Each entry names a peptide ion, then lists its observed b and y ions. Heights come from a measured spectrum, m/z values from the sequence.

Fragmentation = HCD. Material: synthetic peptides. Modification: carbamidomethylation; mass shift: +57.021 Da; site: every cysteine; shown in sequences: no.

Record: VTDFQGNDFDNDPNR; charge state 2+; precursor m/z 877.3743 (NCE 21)
175.1190; 0.011 (y1)
201.1234; 0.016 (b2)
289.1619; 0.003 (y2)
316.1503; 0.034 (b3)
386.2146; 0.116 (y3)
463.2187; 0.031 (b4)
501.2416; 0.033 (y4)
591.2773; 0.068 (b5)
615.2845; 0.028 (y5)
646.2686; 0.028 (y11(2+))
648.2988; 0.012 (b6)
719.8027; 0.054 (y12(2+))
730.3115; 0.050 (y6)
762.3417; 0.014 (b7)
777.3162; 0.053 (y13(2+))
827.8400; 0.030 (y14(2+))
877.3687; 1.000 (b8)
877.3799; 1.000 (y7)
992.4068; 0.041 (y8)
1024.4370; 0.015 (b9)
1106.4497; 0.033 (y9)
1139.4640; 0.013 (b10)
1163.4712; 0.173 (y10)
1253.5070; 0.010 (b11)
1291.5298; 0.051 (y11)
1368.5338; 0.041 (b12)
1438.5981; 0.015 (y12)
1553.6251; 0.017 (y13)
1579.6295; 0.003 (b14)

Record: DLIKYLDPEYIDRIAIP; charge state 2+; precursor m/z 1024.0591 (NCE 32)
116.0706; 0.092 (y1)
229.1183; 0.619 (b2)
229.1547; 0.040 (y2)
342.2024; 0.281 (b3)
470.2973; 0.093 (b4)
569.3770; 0.158 (y5)
633.3607; 0.473 (b5)
684.4039; 0.049 (y6)
746.4447; 0.198 (b6)
797.4880; 0.041 (y7)
817.9249; 0.043 (b13(2+))
853.4616; 0.118 (y14(2+))
861.4716; 0.323 (b7)
874.4669; 0.024 (b14(2+))
909.9855; 0.128 (b15(2+))
910.0037; 0.128 (y15(2+))
958.5244; 0.113 (b8)
960.5513; 0.080 (y8)
966.5275; 0.150 (b16(2+))
966.5457; 0.150 (y16(2+))
1089.5939; 0.054 (y9)
1186.6466; 1.000 (y10)
1301.6736; 0.178 (y11)
1414.7577; 0.095 (y12)
1577.8210; 0.081 (y13)

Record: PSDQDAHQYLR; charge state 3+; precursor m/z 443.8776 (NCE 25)
175.1190; 0.065 (y1)
185.0921; 0.064 (b2)
288.2030; 0.025 (y2)
290.1661; 0.004 (y4(2+))
300.1190; 0.037 (b3)
358.6956; 0.115 (y5(2+))
376.1539; 0.085 (b7(2+))
394.2141; 0.438 (y6(2+))
428.1776; 0.022 (b4)
440.1832; 0.065 (b8(2+))
451.2664; 0.110 (y3)
451.7276; 0.040 (y7(2+))
515.7569; 0.078 (y8(2+))
521.7148; 0.015 (b9(2+))
543.2045; 0.187 (b5)
573.2703; 0.271 (y9(2+))
578.2569; 0.012 (b10(2+))
579.3250; 0.217 (y4)
614.2416; 0.031 (b6)
616.7864; 1.000 (y10(2+))
716.3839; 0.054 (y5)
751.3005; 0.019 (b7)
787.4210; 0.020 (y6)
902.4479; 0.023 (y7)

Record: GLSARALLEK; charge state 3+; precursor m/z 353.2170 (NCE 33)
147.1128; 1.000 (y1)
171.1128; 0.289 (b2)
258.1448; 0.552 (b3)
276.1554; 0.149 (y2)
335.2057; 0.025 (b7(2+))
389.2395; 0.080 (y3)
400.7531; 0.066 (y7(2+))
444.2691; 0.522 (y8(2+))
502.3235; 0.020 (y4)
573.3607; 0.044 (y5)
729.4617; 0.040 (y6)

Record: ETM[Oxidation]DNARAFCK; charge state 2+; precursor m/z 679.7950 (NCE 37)
147.1128; 0.633 (y1)
231.0975; 0.147 (b2)
307.1435; 1.000 (y2)
433.7187; 0.249 (y7(2+))
454.2119; 0.191 (y3)
491.2322; 0.149 (y8(2+))
525.2490; 0.221 (y4)
564.7499; 0.062 (y9(2+))
615.2737; 0.070 (y10(2+))
681.3501; 0.265 (y5)
752.3872; 0.417 (y6)
866.4301; 0.643 (y7)
905.3782; 0.062 (b8)
981.4571; 0.731 (y8)
1128.4924; 0.131 (y9)

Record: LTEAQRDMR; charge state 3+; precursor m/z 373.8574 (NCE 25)
175.1190; 0.037 (y1)
215.1390; 0.051 (b2)
289.1474; 0.003 (y4(2+))
306.1594; 0.536 (y2)
344.1816; 0.004 (b3)
353.1767; 0.008 (y5(2+))
388.6952; 0.127 (y6(2+))
421.1864; 0.011 (y3)
453.2165; 0.495 (y7(2+))
503.7404; 1.000 (y8(2+))

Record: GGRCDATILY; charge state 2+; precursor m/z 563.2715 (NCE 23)
182.0812; 0.371 (y1)
295.1652; 0.525 (y2)
416.1925; 0.255 (b8(2+))
472.7346; 0.293 (b9(2+))
546.2089; 0.026 (b5)
617.2460; 0.027 (b6)
718.2937; 0.121 (b7)
831.3777; 1.000 (b8)
944.4619; 0.242 (b9)

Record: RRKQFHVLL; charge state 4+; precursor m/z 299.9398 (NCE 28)
132.1019; 0.146 (y1)
285.1683; 0.276 (b6(3+))
318.1911; 0.148 (b7(3+))
355.8858; 0.008 (b8(3+))
358.7194; 0.019 (b5(2+))
427.2488; 1.000 (b6(2+))
476.7830; 0.300 (b7(2+))
716.4315; 0.036 (b5)
853.4904; 0.013 (b6)

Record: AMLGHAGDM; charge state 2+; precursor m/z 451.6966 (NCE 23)
150.0583; 0.119 (y1)
203.0849; 0.321 (b2)
265.0853; 0.023 (y2)
316.1689; 0.032 (b3)
322.1067; 0.004 (y3)
350.6578; 0.083 (y7(2+))
377.1711; 0.015 (b8(2+))
393.1439; 0.011 (y4)
416.1780; 0.122 (y8(2+))
510.2493; 0.013 (b5)
530.2028; 0.044 (y5)
581.2864; 0.015 (b6)
587.2242; 0.271 (y6)
638.3079; 0.022 (b7)
700.3083; 1.000 (y7)
753.3348; 0.145 (b8)
831.3488; 0.059 (y8)